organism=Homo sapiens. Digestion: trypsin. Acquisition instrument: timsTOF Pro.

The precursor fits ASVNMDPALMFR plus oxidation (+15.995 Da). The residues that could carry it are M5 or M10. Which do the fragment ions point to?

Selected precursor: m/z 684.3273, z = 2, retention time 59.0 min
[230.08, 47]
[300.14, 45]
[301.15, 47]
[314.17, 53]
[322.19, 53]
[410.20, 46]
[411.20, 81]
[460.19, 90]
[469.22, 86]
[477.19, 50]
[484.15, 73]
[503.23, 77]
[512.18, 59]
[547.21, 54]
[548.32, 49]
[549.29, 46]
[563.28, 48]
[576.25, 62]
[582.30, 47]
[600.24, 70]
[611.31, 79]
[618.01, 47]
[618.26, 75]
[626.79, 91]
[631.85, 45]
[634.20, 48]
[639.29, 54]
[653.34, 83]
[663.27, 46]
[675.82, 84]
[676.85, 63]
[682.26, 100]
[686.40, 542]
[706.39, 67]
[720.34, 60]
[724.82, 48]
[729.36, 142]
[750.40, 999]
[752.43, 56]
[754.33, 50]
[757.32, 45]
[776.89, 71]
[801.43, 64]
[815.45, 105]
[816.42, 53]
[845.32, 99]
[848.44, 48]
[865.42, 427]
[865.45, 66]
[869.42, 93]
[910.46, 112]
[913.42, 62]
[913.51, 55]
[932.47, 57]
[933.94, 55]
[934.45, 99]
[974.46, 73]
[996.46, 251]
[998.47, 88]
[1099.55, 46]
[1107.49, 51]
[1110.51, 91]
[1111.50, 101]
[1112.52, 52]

The location is M10: ASVNMDPALM[Oxidation]FR. ion(s): y3 at 469.22, y6 at 750.40 and y7 at 865.42 | fits: M10 | does not fit: M5.

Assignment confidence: 0.99
Fragment ions: y6 (750.40); y6-CH4SO (686.40); y7 (865.42); y8 (996.46); y9 (1110.51); y3 (469.22); p-NH3(2+) (675.82); y5 (653.34); b5 (503.23); b6 (618.26); b6-H2O (600.24); y7-CH4SO (801.43); y2 (322.19); y4 (582.30); int. SVN (301.15)